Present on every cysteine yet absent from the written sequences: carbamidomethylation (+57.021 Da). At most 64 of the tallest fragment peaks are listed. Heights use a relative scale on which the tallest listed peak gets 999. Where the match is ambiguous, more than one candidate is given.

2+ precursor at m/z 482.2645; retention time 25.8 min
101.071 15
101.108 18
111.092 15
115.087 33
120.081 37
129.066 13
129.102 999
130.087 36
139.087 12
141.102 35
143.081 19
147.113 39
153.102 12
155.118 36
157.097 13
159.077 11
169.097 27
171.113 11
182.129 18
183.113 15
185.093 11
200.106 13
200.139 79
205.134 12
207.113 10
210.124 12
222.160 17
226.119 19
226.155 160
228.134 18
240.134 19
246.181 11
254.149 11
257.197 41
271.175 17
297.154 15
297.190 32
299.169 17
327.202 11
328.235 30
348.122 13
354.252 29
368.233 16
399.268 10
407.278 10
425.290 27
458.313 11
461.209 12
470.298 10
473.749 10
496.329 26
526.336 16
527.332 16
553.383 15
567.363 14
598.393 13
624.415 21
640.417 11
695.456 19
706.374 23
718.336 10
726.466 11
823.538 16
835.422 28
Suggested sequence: KESMELVK, 90%
Formula: C41H74N10O14S
Bond coverage: 4 of 7
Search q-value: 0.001
Taxon: Homo sapiens
Neutral mass: 962.514 Da
Order taken from the database: S3-L6
Peak labels: y1-H2O (129.102) | y1 (147.113) | y1-NH3 (130.087) | y7 (835.422) | y6 (706.374) | b2-H2O (240.134) | a1 (101.108) | y2 (246.181) | precursor-NH3++ (473.749) | y4-H2O (470.298) | b6 (718.336)

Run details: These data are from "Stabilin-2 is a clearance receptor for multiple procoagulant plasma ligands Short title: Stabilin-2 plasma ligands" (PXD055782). This one is from Homo sapiens. Sample conditions: material: cultured cells incubated with human plasma; treatment: human plasma and biotin (TurboID proximity labeling); extract: streptavidin pull-down of biotinylated proteins. Proteolytic enzyme: trypsin. Instrument: Q Exactive (fragmentation by HCD).